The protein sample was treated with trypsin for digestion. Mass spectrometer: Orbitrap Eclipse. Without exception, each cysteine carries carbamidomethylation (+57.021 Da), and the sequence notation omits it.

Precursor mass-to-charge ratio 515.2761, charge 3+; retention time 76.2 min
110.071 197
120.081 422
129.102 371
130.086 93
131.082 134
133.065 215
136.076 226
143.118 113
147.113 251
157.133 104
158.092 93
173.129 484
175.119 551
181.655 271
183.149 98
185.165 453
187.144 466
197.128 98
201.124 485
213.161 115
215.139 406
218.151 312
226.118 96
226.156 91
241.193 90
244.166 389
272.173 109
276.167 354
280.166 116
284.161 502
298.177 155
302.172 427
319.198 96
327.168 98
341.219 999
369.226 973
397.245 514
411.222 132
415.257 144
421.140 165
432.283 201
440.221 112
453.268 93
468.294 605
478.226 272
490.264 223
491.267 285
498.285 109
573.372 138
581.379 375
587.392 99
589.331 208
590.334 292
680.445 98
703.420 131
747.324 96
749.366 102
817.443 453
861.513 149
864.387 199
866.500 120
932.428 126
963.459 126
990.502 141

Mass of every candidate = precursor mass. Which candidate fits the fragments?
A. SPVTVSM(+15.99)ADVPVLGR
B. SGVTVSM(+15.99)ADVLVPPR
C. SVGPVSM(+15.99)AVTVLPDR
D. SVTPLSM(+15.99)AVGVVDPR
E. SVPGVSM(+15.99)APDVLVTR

Chosen: B (SGVTVSM(+15.99)ADVLVPPR). b and y ions matched: 2 for A, 9 for B, 1 for C, 3 for D and 4 for E.

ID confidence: 0.99
Annotated peaks:
  369.226 y3
  468.294 y4
  175.119 y1
  581.379 y5
  864.387 b9
  421.140 int. SM(+15.99)AD
  963.459 b10
  866.500 y8
  272.173 y2
  680.445 y6
  327.168 b4-H2O
  226.118 b3-H2O
  158.092 y1-NH3